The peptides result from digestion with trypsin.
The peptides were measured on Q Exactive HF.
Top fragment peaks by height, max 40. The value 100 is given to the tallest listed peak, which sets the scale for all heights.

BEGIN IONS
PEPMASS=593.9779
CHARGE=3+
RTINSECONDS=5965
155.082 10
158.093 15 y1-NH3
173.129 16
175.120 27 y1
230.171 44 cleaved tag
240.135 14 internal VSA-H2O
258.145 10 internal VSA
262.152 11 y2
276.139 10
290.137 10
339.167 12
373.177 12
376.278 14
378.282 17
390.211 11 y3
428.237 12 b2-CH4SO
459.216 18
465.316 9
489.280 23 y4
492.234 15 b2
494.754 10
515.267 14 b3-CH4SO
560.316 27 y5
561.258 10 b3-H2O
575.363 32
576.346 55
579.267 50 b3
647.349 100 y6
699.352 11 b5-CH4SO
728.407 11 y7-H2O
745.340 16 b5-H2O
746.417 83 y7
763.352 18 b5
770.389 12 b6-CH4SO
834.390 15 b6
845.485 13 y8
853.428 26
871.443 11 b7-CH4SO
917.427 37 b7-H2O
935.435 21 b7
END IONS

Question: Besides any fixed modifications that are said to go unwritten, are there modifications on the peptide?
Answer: Yes, namely a TMT 6/10/11-plex tag on the N-terminus and oxidation on M1.

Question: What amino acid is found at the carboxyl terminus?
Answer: Residue: arginine (R).

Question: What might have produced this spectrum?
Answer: (tmt)-M(ox)DSPSATVVSAVQSR (very high)

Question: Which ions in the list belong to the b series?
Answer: b2, b3, b5, b6 and b7.

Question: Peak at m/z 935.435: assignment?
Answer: You are looking at b7 at m/z 935.435, which corresponds to the first 7 residues (MDSPSAT), charge 1+.